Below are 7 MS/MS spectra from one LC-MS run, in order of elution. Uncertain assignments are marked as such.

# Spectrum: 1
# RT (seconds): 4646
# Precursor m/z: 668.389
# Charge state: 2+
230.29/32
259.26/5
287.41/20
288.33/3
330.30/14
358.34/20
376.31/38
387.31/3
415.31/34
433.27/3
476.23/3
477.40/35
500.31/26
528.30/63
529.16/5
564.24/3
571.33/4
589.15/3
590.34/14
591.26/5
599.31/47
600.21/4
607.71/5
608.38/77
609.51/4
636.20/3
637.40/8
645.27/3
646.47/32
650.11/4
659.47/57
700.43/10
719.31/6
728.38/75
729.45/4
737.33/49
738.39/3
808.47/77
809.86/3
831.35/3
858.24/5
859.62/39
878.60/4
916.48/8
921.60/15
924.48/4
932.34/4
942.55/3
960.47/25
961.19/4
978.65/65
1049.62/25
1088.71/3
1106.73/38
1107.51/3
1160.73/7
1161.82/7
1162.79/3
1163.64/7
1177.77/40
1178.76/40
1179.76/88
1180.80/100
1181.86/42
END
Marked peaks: 608.38 = y3, 808.47 = y5, 728.38 = b6, 978.65 = y7, 528.30 = b4, 659.47 = p-H2O(2+), 737.33 = y4, 599.31 = b5, 859.62 = b7, 376.31 = y1, 477.40 = y2, 415.31 = b3, 500.31 = a4, 960.47 = b8, 1049.62 = y8, 358.34 = b2, 287.41 = b1, 921.60 = y6, 330.30 = a2, 590.34 = y3-H2O, 700.43 = a6, 719.31 = y4-H2O, 259.26 = a1, 529.16 = b4 13C, 591.26 = y3-H2O 13C, 600.21 = b5 13C, 729.45 = b6 13C, 609.51 = y3 13C, 387.31 = a3, 942.55 = b8-H2O, 738.39 = y4 13C
Plausible peptides:
  (tmt)-GAGLAQ(deam)MTK(tmt) [99%]
Mods: a TMT 6/10/11-plex tag on the N-terminus, deamidation on Q6 and a TMT 6/10/11-plex tag on K9; Bonds covered: 8 of 8; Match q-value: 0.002; Neutral mass: 1334.763 Da

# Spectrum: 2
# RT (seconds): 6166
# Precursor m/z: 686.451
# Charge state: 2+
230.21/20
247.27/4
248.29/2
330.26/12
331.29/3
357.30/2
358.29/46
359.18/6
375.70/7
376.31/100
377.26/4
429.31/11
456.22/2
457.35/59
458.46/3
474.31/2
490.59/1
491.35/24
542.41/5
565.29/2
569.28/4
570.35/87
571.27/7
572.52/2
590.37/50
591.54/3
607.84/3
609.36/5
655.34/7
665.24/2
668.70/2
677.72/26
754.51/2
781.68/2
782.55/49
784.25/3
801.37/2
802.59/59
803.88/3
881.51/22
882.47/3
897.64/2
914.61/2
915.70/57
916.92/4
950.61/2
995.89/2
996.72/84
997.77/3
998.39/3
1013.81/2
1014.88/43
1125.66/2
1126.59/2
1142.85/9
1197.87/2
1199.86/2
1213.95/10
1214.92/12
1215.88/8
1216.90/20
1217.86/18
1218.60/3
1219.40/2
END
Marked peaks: 376.31 = y1, 570.35 = b3, 996.72 = b7, 802.59 = y5, 457.35 = b2, 915.70 = y6, 590.37 = y3, 782.55 = b5, 358.29 = b1, 1014.88 = y7, 677.72 = p-H2O(2+), 491.35 = y2, 881.51 = b6, 330.26 = a1, 429.31 = a2, 571.27 = b3 13C, 359.18 = b1 13C, 542.41 = a3, 377.26 = y1 13C, 882.47 = b6 13C, 591.54 = y3 13C
Plausible peptides:
  (tmt)-QVILVVN(deam)K(tmt) [98%]
Mods: a TMT 6/10/11-plex tag on the N-terminus, deamidation on N7 and a TMT 6/10/11-plex tag on K8; Bonds covered: 6 of 7; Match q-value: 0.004; Neutral mass: 1370.887 Da

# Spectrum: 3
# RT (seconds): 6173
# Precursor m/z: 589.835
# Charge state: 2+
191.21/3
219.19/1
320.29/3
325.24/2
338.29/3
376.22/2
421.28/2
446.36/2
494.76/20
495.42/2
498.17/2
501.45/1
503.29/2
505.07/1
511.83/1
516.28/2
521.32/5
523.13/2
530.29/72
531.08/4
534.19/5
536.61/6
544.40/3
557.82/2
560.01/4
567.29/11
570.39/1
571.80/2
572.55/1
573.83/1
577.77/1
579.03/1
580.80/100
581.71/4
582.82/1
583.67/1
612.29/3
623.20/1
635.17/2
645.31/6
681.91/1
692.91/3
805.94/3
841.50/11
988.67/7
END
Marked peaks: 580.80 = p-H2O(2+), 841.50 = b6, 988.67 = b7, 645.31 = b4, 534.19 = y5, 338.29 = y3, 544.40 = b3, 320.29 = y3-H2O, 191.21 = y2
Plausible peptides:
  (tmt)-VSQTPVFAT [98%]
Mods: a TMT 6/10/11-plex tag on the N-terminus; Bonds covered: 4 of 8; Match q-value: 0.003; Neutral mass: 1177.655 Da

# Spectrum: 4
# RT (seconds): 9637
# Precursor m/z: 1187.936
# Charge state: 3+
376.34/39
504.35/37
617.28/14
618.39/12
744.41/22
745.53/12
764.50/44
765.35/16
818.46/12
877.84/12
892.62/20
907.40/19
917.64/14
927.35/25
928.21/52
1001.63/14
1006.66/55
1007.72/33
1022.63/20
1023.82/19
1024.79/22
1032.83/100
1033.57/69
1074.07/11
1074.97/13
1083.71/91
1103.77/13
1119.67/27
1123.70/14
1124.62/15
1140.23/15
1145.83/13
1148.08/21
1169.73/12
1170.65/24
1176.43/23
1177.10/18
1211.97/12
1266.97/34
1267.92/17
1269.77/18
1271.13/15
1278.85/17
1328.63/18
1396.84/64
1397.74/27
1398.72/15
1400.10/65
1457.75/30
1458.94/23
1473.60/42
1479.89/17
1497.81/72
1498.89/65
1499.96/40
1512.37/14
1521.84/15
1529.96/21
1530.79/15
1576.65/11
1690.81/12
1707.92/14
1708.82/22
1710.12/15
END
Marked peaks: 1032.83 = y15(2+), 1083.71 = y16(2+), 1497.81 = b13, 1400.10 = b24(2+), 1498.89 = b13 13C, 1396.84 = b12, 1006.66 = y6, 928.21 = y13(2+), 764.50 = y4, 1473.60 = b25(2+), 376.34 = y1, 504.35 = y2, 1266.97 = y8, 1007.72 = y6 13C, 1397.74 = b12 13C, 1119.67 = y7, 744.41 = b6, 1529.96 = b26(2+), 1148.08 = y17(2+), 1022.63 = b8, 892.62 = y5, 907.40 = b7, 1269.77 = b22-H2O(2+), 1328.63 = y21(2+), 1267.92 = y8 13C, 1278.85 = b22(2+), 765.35 = y4 13C, 1271.13 = y20(2+), 1123.70 = b9, 1707.92 = b15, 745.53 = b6 13C
Plausible peptides:
  (tmt)-AAPAGFYDTSGETPITNDQ(deam)EFLNQFLQK(tmt) [45%]
  (tmt)-AAPAGFYDTSGETPITN(deam)DQEFLNQFLQK(tmt) [40%]
  another sequence or form [15%]
Neutral mass: 3560.786 Da

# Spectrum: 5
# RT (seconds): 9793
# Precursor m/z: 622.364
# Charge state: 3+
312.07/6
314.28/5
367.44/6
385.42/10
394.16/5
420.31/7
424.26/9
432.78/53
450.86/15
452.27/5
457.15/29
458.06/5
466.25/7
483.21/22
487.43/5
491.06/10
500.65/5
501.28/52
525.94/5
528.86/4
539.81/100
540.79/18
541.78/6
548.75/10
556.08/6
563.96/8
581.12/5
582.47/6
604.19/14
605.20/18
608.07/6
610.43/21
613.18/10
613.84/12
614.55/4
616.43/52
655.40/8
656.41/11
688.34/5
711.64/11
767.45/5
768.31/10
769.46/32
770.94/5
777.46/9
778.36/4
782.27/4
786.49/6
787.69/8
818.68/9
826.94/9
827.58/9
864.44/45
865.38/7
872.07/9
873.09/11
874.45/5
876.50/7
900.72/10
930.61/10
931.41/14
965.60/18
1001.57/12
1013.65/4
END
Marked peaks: 539.81 = y10-H2O(2+), 432.78 = y8(2+), 501.28 = b7(2+), 616.43 = p-H2O(3+), 864.44 = y8, 769.46 = b5, 483.21 = y9(2+), 965.60 = y9, 613.84 = b9(2+), 1001.57 = b7, 656.41 = b4, 548.75 = y10(2+), 385.42 = b5(2+), 777.46 = b12(2+), 826.94 = b13(2+), 655.40 = b10-H2O(2+), 865.38 = y8 13C, 312.07 = y3, 767.45 = y7
Plausible peptides:
  (tmt)-ELLALMTPQTILVGH [90%]
Mods: a TMT 6/10/11-plex tag on the N-terminus; Bonds covered: 8 of 14; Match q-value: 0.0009; Neutral mass: 1864.070 Da

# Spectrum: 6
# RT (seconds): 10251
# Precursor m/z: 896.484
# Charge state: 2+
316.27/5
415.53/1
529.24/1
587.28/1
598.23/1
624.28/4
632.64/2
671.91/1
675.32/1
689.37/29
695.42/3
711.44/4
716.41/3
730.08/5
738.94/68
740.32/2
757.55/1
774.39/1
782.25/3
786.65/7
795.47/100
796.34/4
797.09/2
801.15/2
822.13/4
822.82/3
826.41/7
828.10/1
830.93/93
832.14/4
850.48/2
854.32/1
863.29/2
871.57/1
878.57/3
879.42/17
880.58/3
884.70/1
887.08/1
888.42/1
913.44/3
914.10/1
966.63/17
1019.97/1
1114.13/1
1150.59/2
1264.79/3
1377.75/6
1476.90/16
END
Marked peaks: 966.63 = b6, 879.42 = b5, 1476.90 = b11, 826.41 = y8, 1377.75 = b10, 316.27 = y3, 711.44 = y7-H2O, 1264.79 = b9, 913.44 = y9, 716.41 = b4, 880.58 = b5 13C, 1150.59 = b8
Plausible peptides:
  (tmt)-DLEEYSPSNLVIAL [90%]
Mods: a TMT 6/10/11-plex tag on the N-terminus; Bonds covered: 7 of 13; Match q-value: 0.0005; Neutral mass: 1790.953 Da

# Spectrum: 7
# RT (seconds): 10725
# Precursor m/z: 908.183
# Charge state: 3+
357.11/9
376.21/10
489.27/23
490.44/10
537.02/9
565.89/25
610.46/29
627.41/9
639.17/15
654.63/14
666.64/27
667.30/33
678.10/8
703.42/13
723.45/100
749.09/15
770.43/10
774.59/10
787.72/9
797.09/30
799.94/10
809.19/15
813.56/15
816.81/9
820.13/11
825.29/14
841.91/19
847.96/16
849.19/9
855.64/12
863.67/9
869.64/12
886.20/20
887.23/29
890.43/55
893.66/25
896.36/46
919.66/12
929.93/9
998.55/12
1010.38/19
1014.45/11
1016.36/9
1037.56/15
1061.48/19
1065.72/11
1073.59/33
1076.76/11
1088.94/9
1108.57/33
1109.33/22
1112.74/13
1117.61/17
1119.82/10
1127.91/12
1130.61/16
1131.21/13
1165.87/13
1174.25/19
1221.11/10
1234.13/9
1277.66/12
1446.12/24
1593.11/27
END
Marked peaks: 723.45 = b10(2+), 1073.59 = y8, 1108.57 = b18-H2O(2+), 797.09 = b11(2+), 893.66 = b14-H2O(2+), 565.89 = y9(2+), 489.27 = y2, 1061.48 = b17(2+), 1174.25 = b19(2+), 1010.38 = b16(2+), 1117.61 = b18(2+), 1130.61 = y9, 809.19 = y13(2+), 825.29 = b12(2+), 703.42 = y4, 919.66 = y6, 1277.66 = y10, 376.21 = y1, 490.44 = y2 13C, 929.93 = y15(2+)
Plausible peptides:
  (tmt)-LYN(deam)QDLEILIFGPGDTTILK(tmt) [50%]
  (tmt)-LYNQ(deam)DLEILIFGPGDTTILK(tmt) [40%]
Neutral mass: 2721.527 Da

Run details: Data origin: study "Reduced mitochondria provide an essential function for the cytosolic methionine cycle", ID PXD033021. The sample comes from Paratrimastix pyriformis. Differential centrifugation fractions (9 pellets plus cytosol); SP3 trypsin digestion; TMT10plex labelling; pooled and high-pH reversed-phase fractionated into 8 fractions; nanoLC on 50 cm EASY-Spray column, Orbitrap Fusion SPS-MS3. Conditions of this sample: material: cells; tmt channels: differential centrifugation subcellular fractions (LOPIT). Digestion was done with trypsin. The instrument was Orbitrap Fusion, and the fragmentation method was CID. Fragments were measured at unit resolution, so match them within 0.5 m/z.